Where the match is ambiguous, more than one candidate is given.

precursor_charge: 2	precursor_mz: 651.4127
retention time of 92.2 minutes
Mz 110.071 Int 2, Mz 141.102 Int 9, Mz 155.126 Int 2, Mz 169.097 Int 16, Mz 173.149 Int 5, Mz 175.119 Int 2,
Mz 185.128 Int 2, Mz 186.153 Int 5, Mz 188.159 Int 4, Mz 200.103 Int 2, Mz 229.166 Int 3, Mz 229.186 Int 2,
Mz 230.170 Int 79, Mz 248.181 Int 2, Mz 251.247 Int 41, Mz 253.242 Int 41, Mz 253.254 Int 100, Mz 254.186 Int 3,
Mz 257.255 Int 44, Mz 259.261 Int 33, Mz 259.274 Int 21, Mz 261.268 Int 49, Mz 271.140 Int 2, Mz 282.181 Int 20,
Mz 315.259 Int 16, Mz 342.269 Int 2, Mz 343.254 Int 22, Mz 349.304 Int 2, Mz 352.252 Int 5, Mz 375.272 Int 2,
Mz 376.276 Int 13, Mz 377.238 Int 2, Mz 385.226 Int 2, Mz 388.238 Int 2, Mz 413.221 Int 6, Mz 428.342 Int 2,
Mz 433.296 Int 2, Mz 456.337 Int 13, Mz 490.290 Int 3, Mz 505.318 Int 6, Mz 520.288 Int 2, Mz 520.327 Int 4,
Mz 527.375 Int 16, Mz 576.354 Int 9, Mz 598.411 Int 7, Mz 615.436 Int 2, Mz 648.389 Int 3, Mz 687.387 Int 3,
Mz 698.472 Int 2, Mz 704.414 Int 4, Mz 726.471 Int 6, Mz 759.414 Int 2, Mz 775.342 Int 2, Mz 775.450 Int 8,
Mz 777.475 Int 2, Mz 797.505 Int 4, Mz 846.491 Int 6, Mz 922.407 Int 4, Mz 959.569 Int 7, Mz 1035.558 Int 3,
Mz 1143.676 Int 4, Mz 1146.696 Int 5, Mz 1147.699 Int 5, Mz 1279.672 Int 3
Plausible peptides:
1) [+229.1629]-ILAAQAEK[+229.1629] - very high
Mods: a TMT 6/10/11-plex tag on the N-terminus and a TMT 6/10/11-plex tag on K8
Formula: C53[13C]8H106N12[15N]2O16
Cleavages seen: 7 of 7
Protein: Chromatin assembly factor 1 subunit A (MGAL_10B052492, A0A8B6HRA7)
Protein positions: 429-436
Taxon: Mytilus galloprovincialis
Precursor neutral mass: 1300.811 Da
Residues whose order the peaks leave open: none
Fragment ions: tag ion (230.170), b1 (343.254), b3 (527.375), a1 (315.259), y1 (376.276), b2 (456.337), y3 (576.354), y5 (775.450), y7 (959.569), b4 (598.411), y2 (505.318), b5 (726.471), y6 (846.491), y4 (704.414), b6 (797.505), y4-NH3 (687.387), a5 (698.472), a2 (428.342), int. AAQ (271.140)

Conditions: Organism of origin: Mytilus galloprovincialis. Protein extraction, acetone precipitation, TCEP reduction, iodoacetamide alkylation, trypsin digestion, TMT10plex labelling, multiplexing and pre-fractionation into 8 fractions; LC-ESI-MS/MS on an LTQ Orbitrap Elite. Sample conditions: material: oocytes; multiplexed conditions: seawater control, DMSO 1.5 M, ethylene glycol 1.5 M, each cryoprotectant with flash freezing or monitored slow freezing; fraction: 5. Protease for the digest: trypsin. These spectra were measured on LTQ Orbitrap Elite.